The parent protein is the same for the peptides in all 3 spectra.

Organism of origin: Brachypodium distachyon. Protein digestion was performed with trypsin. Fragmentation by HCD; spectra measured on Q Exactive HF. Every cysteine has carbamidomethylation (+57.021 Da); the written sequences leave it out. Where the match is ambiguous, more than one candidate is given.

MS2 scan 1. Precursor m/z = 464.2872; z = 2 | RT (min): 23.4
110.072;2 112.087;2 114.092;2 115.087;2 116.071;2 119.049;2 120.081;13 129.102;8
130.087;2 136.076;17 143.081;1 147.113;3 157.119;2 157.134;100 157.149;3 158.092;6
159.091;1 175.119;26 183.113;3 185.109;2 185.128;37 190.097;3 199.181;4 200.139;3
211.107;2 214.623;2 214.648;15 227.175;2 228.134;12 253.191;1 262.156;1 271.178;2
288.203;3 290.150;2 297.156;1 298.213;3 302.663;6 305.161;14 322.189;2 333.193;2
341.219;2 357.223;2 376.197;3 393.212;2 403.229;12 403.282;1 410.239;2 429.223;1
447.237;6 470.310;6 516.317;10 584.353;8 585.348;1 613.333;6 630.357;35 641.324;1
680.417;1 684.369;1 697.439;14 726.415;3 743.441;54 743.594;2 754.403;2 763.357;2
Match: AILNLS(+27.99)LR
Confidence: very likely, 90%
Peak assignments:
110.072;2[?] 112.087;2[immonium R-NH3] 114.092;2[?] 115.087;2[?] 116.071;2[?] 119.049;2[?] 120.081;13[?] 129.102;8[?]
130.087;2[?] 136.076;17[?] 143.081;1[?] 147.113;3[?] 157.119;2[?] 157.134;100[a2+] 157.149;3[?] 158.092;6[y1-NH3+]
159.091;1[?] 175.119;26[y1+] 183.113;3[?] 185.109;2[?] 185.128;37[b2+] 190.097;3[?] 199.181;4[IL-CO internal] 200.139;3[LN-CO internal]
211.107;2[?] 214.623;2[?] 214.648;15[?] 227.175;2[IL internal] 228.134;12[LN internal] 253.191;1[?] 262.156;1[?] 271.178;2[y2-NH3+]
288.203;3[y2+] 290.150;2[?] 297.156;1[?] 298.213;3[b3+] 302.663;6[?] 305.161;14[?] 322.189;2[?] 333.193;2[?]
341.219;2[ILN internal] 357.223;2[?] 376.197;3[?] 393.212;2[?] 403.229;12[y3+] 403.282;1[?] 410.239;2[?] 429.223;1[?]
447.237;6[?] 470.310;6[?] 516.317;10[y4+] 584.353;8[?] 585.348;1[?] 613.333;6[y5-NH3+] 630.357;35[y5+] 641.324;1[?]
680.417;1[?] 684.369;1[?] 697.439;14[?] 726.415;3[y6-NH3+] 743.441;54[y6+] 743.594;2[?] 754.403;2[?] 763.357;2[?]

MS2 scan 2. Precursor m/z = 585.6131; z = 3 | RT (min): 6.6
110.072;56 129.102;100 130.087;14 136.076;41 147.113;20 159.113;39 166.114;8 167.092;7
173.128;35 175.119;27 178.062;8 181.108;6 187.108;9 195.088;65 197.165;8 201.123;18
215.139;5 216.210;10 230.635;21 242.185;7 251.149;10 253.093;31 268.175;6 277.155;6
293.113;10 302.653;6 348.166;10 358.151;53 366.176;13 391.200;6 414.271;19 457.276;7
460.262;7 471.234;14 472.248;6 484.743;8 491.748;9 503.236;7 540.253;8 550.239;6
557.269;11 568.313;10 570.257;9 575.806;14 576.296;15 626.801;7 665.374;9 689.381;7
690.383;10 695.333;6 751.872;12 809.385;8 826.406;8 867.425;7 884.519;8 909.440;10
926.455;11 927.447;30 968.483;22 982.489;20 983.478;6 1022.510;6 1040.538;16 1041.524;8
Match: HDLHISAYGEGN(+0.98)ERR
Confidence: near certain, 98%
Peak assignments:
110.072;56[immonium H] 129.102;100[?] 130.087;14[?] 136.076;41[immonium Y] 147.113;20[?] 159.113;39[?] 166.114;8[y2++] 167.092;7[?]
173.128;35[?] 175.119;27[y1+] 178.062;8[?] 181.108;6[?] 187.108;9[?] 195.088;65[?] 197.165;8[?] 201.123;18[?]
215.139;5[?] 216.210;10[?] 230.635;21[y3++] 242.185;7[?] 251.149;10[?] 253.093;31[b2+] 268.175;6[?] 277.155;6[?]
293.113;10[?] 302.653;6[?] 348.166;10[b3-H2O+] 358.151;53[?] 366.176;13[b3+] 391.200;6[?] 414.271;19[?] 457.276;7[?]
460.262;7[y3+] 471.234;14[?] 472.248;6[?] 484.743;8[?] 491.748;9[?] 503.236;7[b4+] 540.253;8[?] 550.239;6[?]
557.269;11[?] 568.313;10[?] 570.257;9[y10++] 575.806;14[?] 576.296;15[?] 626.801;7[y11++] 665.374;9[?] 689.381;7[?]
690.383;10[?] 695.333;6[y12++] 751.872;12[y13++] 809.385;8[y14++] 826.406;8[?] 867.425;7[?] 884.519;8[?] 909.440;10[?]
926.455;11[?] 927.447;30[?] 968.483;22[?] 982.489;20[?] 983.478;6[?] 1022.510;6[?] 1040.538;16[?] 1041.524;8[?]

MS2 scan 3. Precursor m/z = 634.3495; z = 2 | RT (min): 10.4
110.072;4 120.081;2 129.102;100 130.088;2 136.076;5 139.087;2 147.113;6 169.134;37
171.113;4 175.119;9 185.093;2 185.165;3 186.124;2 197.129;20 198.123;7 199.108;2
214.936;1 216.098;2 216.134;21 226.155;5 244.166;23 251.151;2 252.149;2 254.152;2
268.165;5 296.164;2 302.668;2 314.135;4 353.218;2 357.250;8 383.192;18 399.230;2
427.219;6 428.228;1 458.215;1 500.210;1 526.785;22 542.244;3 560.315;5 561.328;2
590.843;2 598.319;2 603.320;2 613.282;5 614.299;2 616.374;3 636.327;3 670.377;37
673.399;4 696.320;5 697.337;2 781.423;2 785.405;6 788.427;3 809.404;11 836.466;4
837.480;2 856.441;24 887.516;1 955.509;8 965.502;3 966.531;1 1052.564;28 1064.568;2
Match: SKPVADPSELPK
Confidence: near certain, 99%
Peak assignments:
110.072;4[?] 120.081;2[?] 129.102;100[y1-H2O+] 130.088;2[y1-NH3+] 136.076;5[?] 139.087;2[?] 147.113;6[y1+] 169.134;37[PV-CO internal]
171.113;4[VA internal] 175.119;9[?] 185.093;2[PS internal] 185.165;3[?] 186.124;2[?] 197.129;20[PV internal] 198.123;7[b2-H2O+] 199.108;2[b2-NH3+]
214.936;1[?] 216.098;2[?] 216.134;21[b2+] 226.155;5[y2-H2O+] 244.166;23[y2+] 251.151;2[?] 252.149;2[?] 254.152;2[?]
268.165;5[PVA internal] 296.164;2[b3-NH3+] 302.668;2[?] 314.135;4[PSE internal] 353.218;2[?] 357.250;8[y3+] 383.192;18[b8-NH3++] 399.230;2[?]
427.219;6[PSEL internal] 428.228;1[?] 458.215;1[?] 500.210;1[?] 526.785;22[y10++] 542.244;3[?] 560.315;5[?] 561.328;2[?]
590.843;2[?] 598.319;2[b6+] 603.320;2[?] 613.282;5[?] 614.299;2[?] 616.374;3[?] 636.327;3[?] 670.377;37[y6+]
673.399;4[?] 696.320;5[?] 697.337;2[?] 781.423;2[?] 785.405;6[y7+] 788.427;3[?] 809.404;11[?] 836.466;4[?]
837.480;2[?] 856.441;24[y8+] 887.516;1[?] 955.509;8[y9+] 965.502;3[?] 966.531;1[?] 1052.564;28[y10+] 1064.568;2[?]

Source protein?
Glutamine synthetase (LOC100842712, I1J2T4).

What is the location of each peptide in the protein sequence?
SKPVADPSELPK (99-110), AILNLSLR (327-334), HDLHISAYGEGNERR (335-349).

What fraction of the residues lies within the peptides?
The covered part amounts to 35 of 430 residues (8%).